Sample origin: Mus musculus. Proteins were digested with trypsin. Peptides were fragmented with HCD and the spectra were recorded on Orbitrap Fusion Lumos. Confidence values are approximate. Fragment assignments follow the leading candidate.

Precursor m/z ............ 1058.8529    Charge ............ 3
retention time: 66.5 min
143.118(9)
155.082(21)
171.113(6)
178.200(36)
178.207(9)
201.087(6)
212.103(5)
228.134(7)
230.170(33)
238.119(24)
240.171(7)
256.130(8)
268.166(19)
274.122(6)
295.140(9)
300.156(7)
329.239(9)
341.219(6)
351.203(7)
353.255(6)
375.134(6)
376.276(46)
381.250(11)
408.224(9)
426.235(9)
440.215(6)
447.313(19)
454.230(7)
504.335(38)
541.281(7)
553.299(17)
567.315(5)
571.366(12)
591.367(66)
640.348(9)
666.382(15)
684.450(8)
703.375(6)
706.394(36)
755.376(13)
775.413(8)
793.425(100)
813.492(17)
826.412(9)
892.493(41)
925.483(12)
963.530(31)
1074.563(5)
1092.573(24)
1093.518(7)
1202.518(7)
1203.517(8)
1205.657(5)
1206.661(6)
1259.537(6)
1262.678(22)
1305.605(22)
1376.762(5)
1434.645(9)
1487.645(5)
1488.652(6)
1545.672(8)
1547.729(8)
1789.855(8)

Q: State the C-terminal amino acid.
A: K (lysine).

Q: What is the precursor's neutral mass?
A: 3173.537 Da, which is the difference m/z − 1.00728 multiplied by 3.

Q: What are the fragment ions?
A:
143.118  internal GI-28
155.082  internal PG
171.113  internal GI
201.087  internal EA
212.103  internal GPG
230.170  tag ion
238.119  internal PGT-18
256.130  internal PGT
268.166  internal PGI
274.122  internal LC(+57.02)
300.156  internal GLE
375.134  internal C(+57.02)VD
376.276  y1
381.250  internal PGIL
426.235  internal PGTLG
440.215  b5
447.313  y2
504.335  y3
541.281  internal PGILC(+57.02)
553.299  b6
591.367  y4
640.348  internal PGILC(+57.02)V
666.382  b7
706.394  y5
775.413  y6-18
793.425  y6
826.412  b8
892.493  y7
925.483  b9
963.530  y8
1074.563  y9-18
1092.573  y9
1205.657  y10
1206.661  y10 M+1
1262.678  y11
1487.645  b14
1488.652  b14 M+1

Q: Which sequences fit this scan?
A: VGEPGILC(+57.02)VDC(+57.02)SEAGPGTLGLEAVSDSGAK(+229.16)
Est. probability: 99%

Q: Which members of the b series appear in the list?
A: b5, b6, b7, b8, b9 and b14.